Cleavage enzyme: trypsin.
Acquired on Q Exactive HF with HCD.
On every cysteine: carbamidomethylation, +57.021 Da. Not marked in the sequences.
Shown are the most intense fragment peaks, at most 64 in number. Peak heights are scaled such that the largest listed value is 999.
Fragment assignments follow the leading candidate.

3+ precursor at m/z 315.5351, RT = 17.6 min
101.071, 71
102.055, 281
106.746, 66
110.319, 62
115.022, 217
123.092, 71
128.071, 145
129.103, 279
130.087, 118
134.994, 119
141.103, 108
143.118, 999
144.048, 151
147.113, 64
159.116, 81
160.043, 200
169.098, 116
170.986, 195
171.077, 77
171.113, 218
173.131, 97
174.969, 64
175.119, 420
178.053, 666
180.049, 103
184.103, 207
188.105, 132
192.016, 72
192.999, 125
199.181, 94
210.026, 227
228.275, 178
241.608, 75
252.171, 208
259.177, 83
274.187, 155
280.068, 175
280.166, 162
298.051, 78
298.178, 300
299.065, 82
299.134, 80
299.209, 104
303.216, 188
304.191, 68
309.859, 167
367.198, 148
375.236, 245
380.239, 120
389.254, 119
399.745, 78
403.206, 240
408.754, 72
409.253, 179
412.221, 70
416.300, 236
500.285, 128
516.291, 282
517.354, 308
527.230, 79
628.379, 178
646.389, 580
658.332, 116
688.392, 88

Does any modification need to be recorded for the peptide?
No reportable modification.

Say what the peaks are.
y1 147.11
y2 303.22
y3 416.30
y4 517.35
y4(2+) 259.18
y5 646.39
y6(2+) 380.24
y7(2+) 408.75
b3 299.21
b7(2+) 399.75
y1-H2O 129.10
y1-NH3 130.09
y5-H2O 628.38
b2-NH3 169.10
b3-H2O(2+) 141.10
parent-NH3(3+) 309.86
internal-ETLR 500.29
Imm-E 102.06

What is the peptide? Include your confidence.
KGIETLRK, high, 99%

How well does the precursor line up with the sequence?
By calculation the m/z is 315.5344, which means an error of +2.1 ppm.